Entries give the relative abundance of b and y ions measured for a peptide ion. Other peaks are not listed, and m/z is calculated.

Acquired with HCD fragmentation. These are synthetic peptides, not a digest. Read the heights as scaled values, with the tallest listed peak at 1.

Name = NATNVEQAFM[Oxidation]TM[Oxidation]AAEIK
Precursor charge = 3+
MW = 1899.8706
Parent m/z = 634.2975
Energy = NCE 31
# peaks
[147.113, 0.815] y1
[186.087, 1.000] b2
[260.197, 0.745] y2
[287.135, 0.358] b3
[389.239, 0.230] y3
[401.178, 0.242] b4
[460.277, 0.404] y4
[500.246, 0.271] b5
[531.314, 0.357] y5
[629.289, 0.322] b6
[636.802, 0.056] y11^2+
[678.349, 0.298] y6
[757.348, 0.089] b7
[779.397, 0.591] y7
[807.879, 0.013] y14^2+
[828.385, 0.462] b8
[858.403, 0.005] y15^2+
[926.432, 0.389] y8
[975.453, 0.006] b9
[1073.501, 0.503] y9
[1122.488, 0.011] b10
[1144.538, 0.113] y10
[1272.596, 0.009] y11

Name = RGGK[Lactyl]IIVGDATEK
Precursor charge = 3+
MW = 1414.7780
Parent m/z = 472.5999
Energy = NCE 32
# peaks
[147.113, 0.917] y1
[236.137, 0.324] b4^2+
[276.155, 0.265] y2
[282.137, 0.099] y5^2+
[292.679, 0.131] b5^2+
[360.182, 0.187] y7^2+
[377.203, 0.191] y3
[448.240, 0.123] y4
[471.267, 0.755] b4
[520.298, 0.034] b10^2+
[563.267, 0.098] y5
[584.351, 0.607] b5
[620.289, 0.487] y6
[697.436, 0.473] b6
[719.357, 0.357] y7
[832.441, 1.000] y8
[945.525, 0.015] y9

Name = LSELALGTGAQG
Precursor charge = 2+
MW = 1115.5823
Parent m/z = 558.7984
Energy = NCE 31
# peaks
[201.123, 1.000] b2
[204.098, 0.822] y2
[275.135, 0.256] y3
[330.166, 0.855] b3
[332.156, 0.195] y4
[433.204, 0.132] y5
[443.250, 0.370] b4
[490.226, 0.335] y6
[514.287, 0.996] b5
[603.310, 0.392] y7
[674.347, 0.120] y8
[684.393, 0.081] b7
[787.431, 0.098] y9
[842.462, 0.140] b9
[913.499, 0.055] b10
[916.473, 0.117] y10

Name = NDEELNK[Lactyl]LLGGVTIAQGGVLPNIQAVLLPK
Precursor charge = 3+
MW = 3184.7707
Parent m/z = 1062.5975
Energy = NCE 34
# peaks
[147.113, 0.097] y1
[230.077, 0.291] b2
[244.166, 0.855] y2
[285.205, 0.008] y5^2+
[357.250, 0.201] y3
[359.120, 0.281] b3
[441.295, 0.010] y8^2+
[458.206, 0.021] b7^2+
[470.334, 0.151] y4
[488.162, 0.379] b4
[514.748, 0.015] b8^2+
[546.842, 0.139] y10^2+
[569.402, 0.103] y5
[599.801, 0.009] b10^2+
[601.246, 0.200] b5
[603.384, 0.042] y11^2+
[628.312, 0.015] b11^2+
[640.439, 0.124] y6
[715.289, 0.105] b6
[728.370, 0.012] b13^2+
[768.498, 0.128] y7
[881.582, 0.085] y8
[915.405, 0.502] b7
[995.625, 0.071] y9
[1028.490, 0.296] b8
[1092.678, 1.000] y10
[1141.573, 0.171] b9
[1198.595, 0.059] b10
[1205.762, 0.328] y11
[1255.616, 0.065] b11
[1304.830, 0.046] y12
[1354.685, 0.048] b12
[1361.851, 0.091] y13
[1418.873, 0.243] y14
[1455.733, 0.022] b13
[1546.932, 0.031] y15
[1617.969, 0.054] y16

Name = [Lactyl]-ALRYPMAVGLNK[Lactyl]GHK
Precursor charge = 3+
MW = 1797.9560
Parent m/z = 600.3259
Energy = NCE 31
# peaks
[147.113, 0.241] y1
[257.150, 0.042] b2
[284.172, 0.089] y2
[288.661, 0.067] b4^2+
[337.187, 0.289] b5^2+
[341.193, 0.316] y3
[384.722, 0.078] y6^2+
[402.707, 0.040] b6^2+
[413.233, 0.519] y7^2+
[438.226, 0.076] b7^2+
[498.285, 0.040] y9^2+
[563.805, 0.035] y10^2+
[576.314, 0.869] b4
[612.332, 0.021] y11^2+
[768.436, 0.109] y6
[804.407, 0.598] b6
[825.458, 1.000] y7
[826.932, 0.023] b14^2+
[828.456, 0.052] y14^2+
[875.444, 0.949] b7
[974.513, 0.138] b8
[995.563, 0.036] y9
[1031.534, 0.180] b9
[1515.799, 0.021] b13

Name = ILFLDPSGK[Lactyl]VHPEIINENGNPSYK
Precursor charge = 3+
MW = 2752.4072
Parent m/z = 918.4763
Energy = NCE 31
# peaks
[147.113, 0.045] y1
[199.108, 0.002] y3^2+
[227.175, 1.000] b2
[310.176, 0.049] y2
[374.244, 0.411] b3
[390.188, 0.007] y7^2+
[397.208, 0.015] y3
[454.709, 0.001] y8^2+
[487.328, 0.016] b4
[494.261, 0.358] y4
[602.355, 0.072] b5
[608.304, 0.031] y5
[665.325, 0.043] y6
[689.336, 0.005] y12^2+
[737.862, 0.026] y13^2+
[753.404, 0.039] b13^2+
[779.368, 0.056] y7
[786.440, 0.003] b7
[806.392, 0.051] y14^2+
[843.461, 0.004] b8
[855.926, 0.015] y15^2+
[908.411, 0.029] y8
[955.984, 0.011] y16^2+
[984.495, 0.053] y17^2+
[1022.454, 0.076] y9
[1028.011, 0.091] y18^2+
[1073.563, 0.001] b19^2+
[1076.537, 0.675] y19^2+
[1134.051, 0.217] y20^2+
[1135.538, 0.121] y10
[1142.646, 0.002] b10
[1190.593, 0.124] y21^2+
[1248.622, 0.024] y11
[1264.127, 0.110] y22^2+
[1279.704, 0.001] b11
[1320.669, 0.011] y23^2+
[1377.664, 0.017] y12
[1474.717, 0.296] y13
[1505.800, 0.002] b13
[1611.776, 0.069] y14
[1710.845, 0.018] y15
[1967.982, 0.002] y17

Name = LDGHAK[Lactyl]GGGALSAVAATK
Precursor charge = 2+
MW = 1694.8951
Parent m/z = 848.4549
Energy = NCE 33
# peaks
[147.113, 0.332] y1
[248.160, 0.699] y2
[319.198, 0.597] y3
[390.235, 0.582] y4
[423.199, 0.602] b4
[489.303, 0.354] y5
[494.236, 0.780] b5
[560.340, 0.291] y6
[604.307, 0.198] b13^2+
[647.372, 0.219] y7
[653.841, 0.331] b14^2+
[694.352, 0.607] b6
[705.889, 0.185] y15^2+
[734.399, 0.477] y16^2+
[751.373, 0.165] b7
[791.913, 0.187] y17^2+
[865.416, 0.167] b9
[936.453, 0.347] b10
[945.536, 0.169] y11
[1002.558, 1.000] y12
[1136.569, 0.245] b12
[1202.674, 0.741] y13
[1207.607, 0.380] b13
[1273.711, 0.562] y14
[1306.675, 0.217] b14
[1448.749, 0.208] b16